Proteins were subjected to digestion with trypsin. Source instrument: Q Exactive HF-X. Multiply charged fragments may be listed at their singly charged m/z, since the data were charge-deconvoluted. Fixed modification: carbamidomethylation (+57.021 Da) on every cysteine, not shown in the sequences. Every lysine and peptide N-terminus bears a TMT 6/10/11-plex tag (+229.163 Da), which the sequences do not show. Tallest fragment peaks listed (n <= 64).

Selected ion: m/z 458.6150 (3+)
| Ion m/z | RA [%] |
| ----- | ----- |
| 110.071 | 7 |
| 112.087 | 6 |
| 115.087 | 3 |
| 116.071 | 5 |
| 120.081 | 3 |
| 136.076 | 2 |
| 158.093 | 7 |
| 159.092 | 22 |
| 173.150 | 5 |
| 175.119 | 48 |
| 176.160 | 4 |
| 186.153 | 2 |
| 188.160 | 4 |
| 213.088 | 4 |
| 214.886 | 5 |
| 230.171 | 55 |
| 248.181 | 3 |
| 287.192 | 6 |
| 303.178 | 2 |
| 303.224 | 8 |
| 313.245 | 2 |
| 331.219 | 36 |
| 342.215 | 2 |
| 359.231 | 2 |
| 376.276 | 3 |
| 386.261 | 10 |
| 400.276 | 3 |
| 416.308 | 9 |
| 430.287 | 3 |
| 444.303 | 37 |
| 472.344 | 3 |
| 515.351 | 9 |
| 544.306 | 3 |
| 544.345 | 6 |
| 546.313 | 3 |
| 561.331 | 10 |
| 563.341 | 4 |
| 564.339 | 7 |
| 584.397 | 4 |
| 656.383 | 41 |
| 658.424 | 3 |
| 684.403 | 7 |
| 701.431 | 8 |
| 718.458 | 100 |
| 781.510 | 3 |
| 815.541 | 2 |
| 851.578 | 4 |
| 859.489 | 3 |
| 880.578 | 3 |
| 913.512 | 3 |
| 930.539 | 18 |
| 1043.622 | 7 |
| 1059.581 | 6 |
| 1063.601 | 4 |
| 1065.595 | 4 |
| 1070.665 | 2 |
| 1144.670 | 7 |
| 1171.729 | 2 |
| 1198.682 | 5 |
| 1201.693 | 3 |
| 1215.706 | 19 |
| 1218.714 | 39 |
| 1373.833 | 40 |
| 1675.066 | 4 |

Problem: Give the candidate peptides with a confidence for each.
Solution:
1) TLPDWKR (prob. 90%)

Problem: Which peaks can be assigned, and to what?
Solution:
175.119: y(1) +R
718.458: y(3) +WK
930.539: y(5) +PD
1043.622: y(6) +L
331.219: b(1) +T
444.303: b(2) +L
656.383: b(4) +PD
158.093: y(1)-17
515.351: y(2)-17
701.431: y(3)-17
913.512: y(5)-17
303.224: a(1)
416.308: a(2)
1373.833: precursor
213.088: internal PD
544.345: internal WK
112.087: R-17 immonium
159.092: W immonium
230.171: whole tag

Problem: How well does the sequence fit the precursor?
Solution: Theory gives m/z 458.6150; the error is then -0.1 ppm.